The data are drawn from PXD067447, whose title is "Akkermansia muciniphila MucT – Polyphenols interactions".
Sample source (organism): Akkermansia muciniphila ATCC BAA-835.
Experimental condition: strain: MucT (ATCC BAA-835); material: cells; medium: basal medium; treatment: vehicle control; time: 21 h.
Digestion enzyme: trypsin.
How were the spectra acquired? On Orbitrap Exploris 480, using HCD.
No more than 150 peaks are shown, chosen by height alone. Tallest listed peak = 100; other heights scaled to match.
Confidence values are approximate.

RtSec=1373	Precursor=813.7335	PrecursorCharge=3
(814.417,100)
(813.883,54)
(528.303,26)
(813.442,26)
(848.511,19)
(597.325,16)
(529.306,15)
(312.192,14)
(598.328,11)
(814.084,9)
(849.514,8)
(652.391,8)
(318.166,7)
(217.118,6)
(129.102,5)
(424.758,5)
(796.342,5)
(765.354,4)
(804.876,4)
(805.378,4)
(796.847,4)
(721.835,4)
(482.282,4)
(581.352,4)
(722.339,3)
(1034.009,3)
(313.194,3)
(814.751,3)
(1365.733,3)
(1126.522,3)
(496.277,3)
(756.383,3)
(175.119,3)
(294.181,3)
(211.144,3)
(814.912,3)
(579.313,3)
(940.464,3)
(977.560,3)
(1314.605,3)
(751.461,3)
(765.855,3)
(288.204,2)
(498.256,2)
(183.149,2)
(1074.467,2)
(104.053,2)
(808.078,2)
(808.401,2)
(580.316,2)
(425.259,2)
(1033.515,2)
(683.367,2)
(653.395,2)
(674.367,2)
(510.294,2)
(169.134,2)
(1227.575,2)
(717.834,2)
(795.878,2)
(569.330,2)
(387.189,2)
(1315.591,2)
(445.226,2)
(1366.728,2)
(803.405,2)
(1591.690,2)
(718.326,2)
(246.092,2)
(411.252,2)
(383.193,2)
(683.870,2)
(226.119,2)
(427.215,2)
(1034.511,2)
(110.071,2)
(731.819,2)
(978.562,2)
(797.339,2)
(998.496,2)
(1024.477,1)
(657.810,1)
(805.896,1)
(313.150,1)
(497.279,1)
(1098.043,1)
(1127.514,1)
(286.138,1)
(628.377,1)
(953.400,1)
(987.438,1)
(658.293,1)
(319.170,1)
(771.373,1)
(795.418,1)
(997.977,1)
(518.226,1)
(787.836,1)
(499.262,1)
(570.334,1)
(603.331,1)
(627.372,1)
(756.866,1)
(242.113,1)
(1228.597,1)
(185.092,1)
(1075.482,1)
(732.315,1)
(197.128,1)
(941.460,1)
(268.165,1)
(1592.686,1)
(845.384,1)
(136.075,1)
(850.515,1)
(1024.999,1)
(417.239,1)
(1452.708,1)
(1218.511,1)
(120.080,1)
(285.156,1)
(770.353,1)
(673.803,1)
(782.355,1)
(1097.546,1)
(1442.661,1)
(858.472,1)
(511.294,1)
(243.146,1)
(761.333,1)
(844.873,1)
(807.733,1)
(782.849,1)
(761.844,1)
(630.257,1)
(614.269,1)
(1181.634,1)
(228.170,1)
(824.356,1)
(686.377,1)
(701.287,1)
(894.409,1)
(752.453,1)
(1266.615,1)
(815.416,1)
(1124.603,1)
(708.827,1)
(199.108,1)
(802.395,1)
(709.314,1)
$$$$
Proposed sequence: MNKAFEEHSPSGFEPVAVAVHR
Est. probability: 0.99
Could also be: none found
Bonds covered: 16 of 21 | Protein: Cytochrome B561 (Amuc_2130, B2UPR1) | Protein's organism: Akkermansia muciniphila | Order taken from the database: M1-N2, F5-E7, P10-S11, V20-H21
Matched peaks: y1 (175.119), y3 (411.252), y4 (482.282), y5 (581.352), y6 (652.391), y7 (751.461), y8 (848.511), y8²⁺ (424.758), y9 (977.560), y10 (1124.603), y11 (1181.634), y13 (1365.733), y13²⁺ (683.367), y15²⁺ (795.418), y18²⁺ (997.977), y19²⁺ (1033.515), y20²⁺ (1097.546), b2 (246.092), b4 (445.226), b8 (987.438), b9 (1074.467), b12 (1315.591), b12²⁺ (658.293), b13²⁺ (731.819), b14 (1591.690), b14²⁺ (796.342), b15²⁺ (844.873), b16²⁺ (894.409), y13-H2O²⁺ (674.367), y19-NH3²⁺ (1024.999), b4-H2O (427.215), b14-NH3²⁺ (787.836), p-H2O³⁺ (807.733), int PSG (242.113), int PVA (268.165), int PSGFE (518.226), immonium M (104.053), immonium H (110.071), immonium F (120.080), y8²⁺ M+1 (425.259), y6 M+1 (653.395), y13²⁺ M+1 (683.870), b13²⁺ M+1 (732.315), b14²⁺ M+1 (796.847), y8 M+1 (849.514), y8 M+2 (850.515), y9 M+1 (978.562), y19²⁺ M+1 (1034.009), y19²⁺ M+2 (1034.511), y20²⁺ M+1 (1098.043), y13 M+1 (1366.728), b14 M+1 (1592.686)